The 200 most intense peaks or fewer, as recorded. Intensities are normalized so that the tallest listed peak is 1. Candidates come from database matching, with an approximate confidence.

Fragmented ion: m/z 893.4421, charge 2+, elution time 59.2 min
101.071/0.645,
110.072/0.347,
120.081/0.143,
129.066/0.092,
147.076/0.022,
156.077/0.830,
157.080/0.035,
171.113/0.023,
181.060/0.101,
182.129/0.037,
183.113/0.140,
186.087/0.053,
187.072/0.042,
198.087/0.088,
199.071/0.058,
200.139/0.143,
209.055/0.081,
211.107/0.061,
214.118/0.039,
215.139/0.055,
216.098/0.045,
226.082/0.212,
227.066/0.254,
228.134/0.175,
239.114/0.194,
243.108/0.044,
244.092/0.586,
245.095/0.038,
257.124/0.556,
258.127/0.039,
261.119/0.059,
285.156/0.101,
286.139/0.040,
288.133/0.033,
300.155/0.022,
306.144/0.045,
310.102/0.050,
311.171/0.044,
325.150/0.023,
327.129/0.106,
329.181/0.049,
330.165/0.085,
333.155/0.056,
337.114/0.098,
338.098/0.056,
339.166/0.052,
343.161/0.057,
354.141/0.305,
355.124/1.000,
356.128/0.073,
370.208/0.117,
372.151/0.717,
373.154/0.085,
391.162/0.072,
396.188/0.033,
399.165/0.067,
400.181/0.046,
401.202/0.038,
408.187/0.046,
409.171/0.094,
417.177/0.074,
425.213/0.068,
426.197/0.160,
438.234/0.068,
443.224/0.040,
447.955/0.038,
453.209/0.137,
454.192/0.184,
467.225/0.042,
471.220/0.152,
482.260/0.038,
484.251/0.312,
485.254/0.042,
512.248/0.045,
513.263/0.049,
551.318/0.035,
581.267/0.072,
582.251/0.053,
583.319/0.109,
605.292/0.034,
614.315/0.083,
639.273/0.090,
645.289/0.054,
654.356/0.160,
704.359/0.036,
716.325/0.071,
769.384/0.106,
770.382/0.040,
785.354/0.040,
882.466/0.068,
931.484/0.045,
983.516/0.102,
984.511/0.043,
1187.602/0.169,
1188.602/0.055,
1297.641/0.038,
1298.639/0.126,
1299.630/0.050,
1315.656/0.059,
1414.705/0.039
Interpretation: QDQVQGFTLDAVNITH
Est. probability: 99%
Mods: none; Formula: C77H120N22O27; Monoisotopic mass: 1784.8693 Da; Matched intensity: 80%; Source protein: DUF1400 domain-containing protein (Synpcc7942_0834, Q31Q04); Residues: 51-66; Species: Synechococcus elongatus; Observed mass: 1784.870 Da
Matched peaks: y1+ = 156.077, y2+ = 257.124, y3+ = 370.208, y4+ = 484.251, y5+ = 583.319, y6+ = 654.356, y7+ = 769.384, y8+ = 882.466, y9+ = 983.516, y11+ = 1187.602, y12+ = 1315.656, b2+ = 244.092, b3+ = 372.151, b4+ = 471.220, y2-H2O+ = 239.114, y4-NH3+ = 467.225, y12-H2O+ = 1297.641, y12-NH3+ = 1298.639, b2-H2O+ = 226.082, b2-NH3+ = 227.066, b3-H2O+ = 354.141, b3-NH3+ = 355.124, b4-H2O+ = 453.209, b4-NH3+ = 454.192, b5-H2O+ = 581.267, b5-NH3+ = 582.251, b6-NH3+ = 639.273, b7-H2O+ = 785.354, a1+ = 101.071, a2+ = 216.098, a4+ = 443.224, internal AV = 171.113, internal QG = 186.087, internal DA = 187.072, internal QV-CO = 200.139, internal VN = 214.118, internal TL = 215.139, internal QV = 228.134, internal VQG = 285.156, internal DAV = 286.139, internal GFT-H2O = 288.133, internal LDA = 300.155, internal GFT = 306.144, internal NIT-H2O = 311.171, internal NIT = 329.181, internal TLD = 330.165, internal QGF = 333.155, internal DQV = 343.161, internal DAVN = 400.181, internal TLDA = 401.202, imm H = 110.072, imm F = 120.081, y1+ isotope = 157.080, b2+ isotope = 245.095, y2+ isotope = 258.127, b3-NH3+ isotope = 356.128, b3+ isotope = 373.154, y4+ isotope = 485.254, y7+ isotope = 770.382, y9+ isotope = 984.511, y11+ isotope = 1188.602

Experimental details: In terms of species, the sample is from Synechococcus elongatus PCC 7942 = FACHB-805. The study examines how thylakoid membranes and photosynthetic complexes are formed in the cyanobacterium Synechococcus elongatus PCC 7942. Thylakoid biogenesis was modulated by light: cultures were grown 14 days under growth light or high light, then the high-light culture was moved to low light for 5 days. Thylakoid membrane proteomes were compared across these stages by label-free quantification. Sample conditions: strain: PCC 7942; material: isolated thylakoid membranes; genotype: wild type; medium: BG11; treatment: growth light (40 µmol photons m-2 s-1); time: 14 days. Enzyme: trypsin. Instrument for these spectra: Q Exactive.